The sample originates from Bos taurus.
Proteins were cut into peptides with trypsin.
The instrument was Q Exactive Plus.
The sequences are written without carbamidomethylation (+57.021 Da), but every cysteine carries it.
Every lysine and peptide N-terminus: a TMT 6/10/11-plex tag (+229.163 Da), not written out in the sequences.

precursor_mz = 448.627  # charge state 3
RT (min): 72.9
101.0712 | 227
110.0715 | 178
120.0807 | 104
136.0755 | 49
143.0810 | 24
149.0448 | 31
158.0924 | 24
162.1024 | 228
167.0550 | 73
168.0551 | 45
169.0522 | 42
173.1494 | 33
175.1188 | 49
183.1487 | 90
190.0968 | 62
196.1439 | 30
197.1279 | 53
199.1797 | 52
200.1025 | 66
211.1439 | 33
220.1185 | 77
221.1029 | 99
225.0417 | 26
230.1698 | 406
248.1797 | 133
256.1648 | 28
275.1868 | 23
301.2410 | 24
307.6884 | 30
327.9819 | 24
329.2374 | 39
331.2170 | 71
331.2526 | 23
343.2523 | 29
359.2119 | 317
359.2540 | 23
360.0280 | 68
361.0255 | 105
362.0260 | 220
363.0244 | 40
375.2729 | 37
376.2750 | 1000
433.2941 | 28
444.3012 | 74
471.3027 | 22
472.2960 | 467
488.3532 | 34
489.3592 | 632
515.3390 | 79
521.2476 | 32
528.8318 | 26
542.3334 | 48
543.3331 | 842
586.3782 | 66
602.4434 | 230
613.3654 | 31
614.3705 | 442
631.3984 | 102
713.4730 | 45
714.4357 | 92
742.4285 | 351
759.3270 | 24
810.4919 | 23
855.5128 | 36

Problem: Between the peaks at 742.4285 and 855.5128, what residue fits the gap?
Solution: gap=113.0843; residue=leucine or isoleucine (L/I); residue mass=113.0841

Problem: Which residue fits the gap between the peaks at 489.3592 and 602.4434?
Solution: A difference of 113.0842 is observed; it matches leucine or isoleucine (L/I), residue mass 113.0841.

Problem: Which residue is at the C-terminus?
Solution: K, that is, lysine.

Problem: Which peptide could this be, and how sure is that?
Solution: ELAAQLIK
Assignment confidence: 99%

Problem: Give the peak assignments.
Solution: 101.0712 is immonium Q | 143.0810 is int. AA | 200.1025 is int. AQ | 230.1698 is tag ion | 256.1648 is int. LAA | 331.2170 is a1 | 359.2119 is b1 | 376.2750 is y1 | 444.3012 is a2 | 472.2960 is b2 | 489.3592 is y2 | 515.3390 is a3 | 543.3331 is b3 | 586.3782 is a4 | 602.4434 is y3 | 614.3705 is b4 | 713.4730 is y4-NH3 | 714.4357 is a5 | 742.4285 is b5 | 855.5128 is b6

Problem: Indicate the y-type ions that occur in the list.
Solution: y1, y2 and y3.

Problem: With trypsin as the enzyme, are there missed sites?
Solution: Missed cleavages: none.